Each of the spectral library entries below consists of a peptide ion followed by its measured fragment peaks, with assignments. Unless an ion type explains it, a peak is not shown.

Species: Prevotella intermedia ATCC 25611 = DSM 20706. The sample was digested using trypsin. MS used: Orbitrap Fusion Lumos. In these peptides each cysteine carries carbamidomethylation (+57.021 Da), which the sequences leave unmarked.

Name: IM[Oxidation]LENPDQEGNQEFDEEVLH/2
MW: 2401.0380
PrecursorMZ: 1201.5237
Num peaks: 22
110.071 153 immonium H
120.081 142 immonium F
156.077 559 y1
197.128 181 b2-CH4SO
233.132 144 a2
261.127 999 b2
269.161 330 y2
341.145 209 int. ENP
357.178 225 int. LEN
358.159 145 int. EEV
368.231 100 y3
374.211 284 b3
390.170 126 int. M[Oxidation]LE
470.189 150 int. PDQE
503.254 113 b4
504.212 106 int. M[Oxidation]LEN
553.296 90 b5-CH4SO
626.316 113 y5
888.412 136 y7
1017.450 139 y8
1316.575 260 y11
1785.758 175 y15
Probability: 99%